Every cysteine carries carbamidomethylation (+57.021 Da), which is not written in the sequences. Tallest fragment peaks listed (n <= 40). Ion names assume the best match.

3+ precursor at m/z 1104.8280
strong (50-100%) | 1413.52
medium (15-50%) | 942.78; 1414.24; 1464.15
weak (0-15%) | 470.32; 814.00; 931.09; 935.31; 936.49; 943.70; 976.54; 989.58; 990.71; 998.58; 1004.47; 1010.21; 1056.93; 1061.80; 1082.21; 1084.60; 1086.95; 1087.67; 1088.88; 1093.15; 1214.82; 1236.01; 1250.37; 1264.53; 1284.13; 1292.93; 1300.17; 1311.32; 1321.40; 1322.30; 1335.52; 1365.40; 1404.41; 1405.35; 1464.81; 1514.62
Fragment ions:
814.00  y16^2
1321.40  y26^2
1413.52  y28^2
1464.15  y29^2
976.54  y29^3
1514.62  y30^2
1010.21  y30^3
470.32  b5-18
942.78  b19^2 or y28^3
Best candidate: DGITTPSGGGNEDGWLETPCHELAGSSANPASK (good)
Molecular formula: C137H210N40O54S
Backbone bonds with an ion: 5 of 32
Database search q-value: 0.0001
Protein match: RNA editing 3' exouridylylase MP99 (Tb10.70.3850, Q38BP2)
Residues: 580-612
Organism: Trypanosoma brucei
Measured neutral mass: 3311.462 Da

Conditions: The sample comes from Trypanosoma brucei brucei TREU927. The sample: strain: TREU927; material: affinity-purified mitoribosomal small subunit assembly intermediate. Proteins were proteolysed with trypsin. Which instrument? LTQ Orbitrap Elite. Fragment masses are of low resolution, good to about 0.5 m/z.